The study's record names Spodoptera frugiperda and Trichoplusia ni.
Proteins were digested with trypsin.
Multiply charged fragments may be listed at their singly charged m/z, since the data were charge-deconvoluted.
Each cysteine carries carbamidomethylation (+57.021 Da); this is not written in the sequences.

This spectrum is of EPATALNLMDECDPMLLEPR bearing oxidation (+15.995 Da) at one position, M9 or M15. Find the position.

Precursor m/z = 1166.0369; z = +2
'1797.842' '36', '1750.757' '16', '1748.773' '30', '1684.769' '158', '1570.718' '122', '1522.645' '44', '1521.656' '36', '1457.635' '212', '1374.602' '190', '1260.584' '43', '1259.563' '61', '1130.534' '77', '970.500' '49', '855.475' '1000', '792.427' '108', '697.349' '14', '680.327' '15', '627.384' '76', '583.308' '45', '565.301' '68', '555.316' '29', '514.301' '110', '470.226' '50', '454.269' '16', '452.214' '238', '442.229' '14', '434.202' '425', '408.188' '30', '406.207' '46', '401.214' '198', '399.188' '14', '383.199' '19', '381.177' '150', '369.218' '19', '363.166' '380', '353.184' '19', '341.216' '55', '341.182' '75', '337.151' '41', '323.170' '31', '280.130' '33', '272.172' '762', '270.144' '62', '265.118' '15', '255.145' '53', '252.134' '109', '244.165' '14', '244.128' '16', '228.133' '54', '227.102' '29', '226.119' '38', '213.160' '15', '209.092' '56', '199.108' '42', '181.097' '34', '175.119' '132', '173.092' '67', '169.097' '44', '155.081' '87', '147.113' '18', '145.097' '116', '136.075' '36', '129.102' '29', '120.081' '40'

What is seen for y7 at 855.475, y9 at 1130.534 and y11 at 1374.602 fits M9 and does not fit M15. It sits on M9: EPATALNLM(+15.99)DECDPMLLEPR.

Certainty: 99%
What each peak is: {"145.097": "internal AT-CO", "155.081": "internal AT-H2O", "169.097": "internal PA", "173.092": "internal AT", "175.119": "y1", "199.108": "a2", "209.092": "b2-H2O", "226.119": "internal ATA-H2O", "227.102": "b2", "228.133": "internal LN", "244.128": "internal ATA", "255.145": "y2-NH3", "270.144": "a3", "272.172": "y2", "280.130": "b3-H2O", "341.182": "internal PATA", "341.216": "internal LNL", "381.177": "b4-H2O", "383.199": "y3-H2O", "399.188": "b4", "401.214": "y3", "442.229": "a5", "452.214": "b5-H2O", "454.269": "internal PATAL", "470.226": "b5", "514.301": "y4", "555.316": "a6", "565.301": "b6-H2O", "583.308": "b6", "627.384": "y5", "680.327": "b7-NH3", "697.349": "b7", "792.427": "b8-H2O", "855.475": "y7", "970.500": "y8", "1130.534": "y9", "1259.563": "y10", "1374.602": "y11", "1457.635": "y12-CH4SO", "1521.656": "y12", "1570.718": "y13-CH4SO", "1684.769": "y14-CH4SO", "1748.773": "y14", "1797.842": "y15-CH4SO"}